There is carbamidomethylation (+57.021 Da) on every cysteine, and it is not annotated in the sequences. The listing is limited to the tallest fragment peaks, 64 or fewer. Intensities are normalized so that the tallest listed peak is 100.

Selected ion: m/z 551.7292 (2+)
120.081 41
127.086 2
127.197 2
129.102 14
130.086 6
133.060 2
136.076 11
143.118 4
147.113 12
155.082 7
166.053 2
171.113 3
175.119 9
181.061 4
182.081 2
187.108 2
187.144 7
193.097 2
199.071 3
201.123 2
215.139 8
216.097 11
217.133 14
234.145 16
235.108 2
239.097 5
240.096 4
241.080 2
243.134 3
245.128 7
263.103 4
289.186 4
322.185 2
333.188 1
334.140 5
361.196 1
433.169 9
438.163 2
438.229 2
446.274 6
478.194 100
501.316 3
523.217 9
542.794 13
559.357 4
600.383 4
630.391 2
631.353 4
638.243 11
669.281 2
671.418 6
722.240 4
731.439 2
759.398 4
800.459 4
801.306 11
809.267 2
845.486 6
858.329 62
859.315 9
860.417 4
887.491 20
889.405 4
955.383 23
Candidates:
1. FPGYDCESK: confident
Elemental formula: C48H67N11O17S
Calculated monoisotopic mass: 1101.4437 Da
Matched intensity: 64%
Cleavages seen: 7 of 8
Ion assignments: immonium F at 120.081, int. PG-CO at 127.086, y1-H2O at 129.102, y1-NH3 at 130.086, immonium Y at 136.076, y1 at 147.113, int. PG at 155.082, a2 at 217.133, y2 at 234.145, b2 at 245.128, int. PGYD at 433.169, y8++ at 478.194, y4 at 523.217, y5 at 638.243, int. PGYDCE at 722.240, y6 at 801.306, y7 at 858.329, y8 at 955.383

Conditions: Digestion enzyme: trypsin. Fragmentation | HCD.